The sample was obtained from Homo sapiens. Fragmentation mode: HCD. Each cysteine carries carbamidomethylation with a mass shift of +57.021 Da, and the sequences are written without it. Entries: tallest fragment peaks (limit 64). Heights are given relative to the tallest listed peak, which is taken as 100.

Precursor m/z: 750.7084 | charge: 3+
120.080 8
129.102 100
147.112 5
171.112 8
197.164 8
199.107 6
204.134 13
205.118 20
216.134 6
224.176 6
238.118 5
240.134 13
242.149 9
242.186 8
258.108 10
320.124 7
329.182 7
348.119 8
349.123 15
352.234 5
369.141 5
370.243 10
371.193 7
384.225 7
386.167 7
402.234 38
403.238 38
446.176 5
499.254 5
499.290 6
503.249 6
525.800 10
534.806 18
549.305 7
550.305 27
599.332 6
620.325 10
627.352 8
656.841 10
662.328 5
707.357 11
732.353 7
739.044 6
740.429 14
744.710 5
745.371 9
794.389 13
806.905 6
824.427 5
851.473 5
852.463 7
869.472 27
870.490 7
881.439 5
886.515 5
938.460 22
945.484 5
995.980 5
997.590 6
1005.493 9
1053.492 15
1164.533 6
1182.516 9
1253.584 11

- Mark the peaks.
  {"205.118": "y2 +SV", "620.325": "y6", "707.357": "y7 +S", "794.389": "y8 +S", "1182.516": "y12", "242.186": "b2 +KL", "370.243": "b3 +Q", "499.290": "b4 +E", "627.352": "b5 +Q", "740.429": "b6 +L", "869.472": "b7 +E", "534.806": "b9 2+ +KA", "599.332": "b10 2+ +E", "656.841": "b11 2+ +D", "224.176": "b2-H2O", "352.234": "b3-H2O", "525.800": "b9-H2O 2+", "744.710": "precursor-H2O 3+", "329.182": "internal EKA", "371.193": "internal LQE", "386.167": "internal QEQ", "499.254": "internal LQEQ"}

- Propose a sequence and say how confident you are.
  #1 KLQEQLEKAEDGSSSKEGTSV (prob. 99%)

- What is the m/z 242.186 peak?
  The signal at m/z 242.186 corresponds to b2, namely the first 2 residues (KL), charge 1+.

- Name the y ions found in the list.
  y2, y6, y7, y8 and y12.

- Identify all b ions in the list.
  b2, b3, b4, b5, b6, b7, b9, b10 and b11.

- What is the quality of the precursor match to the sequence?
  The computed m/z is 750.7080; the error is therefore +0.5 ppm.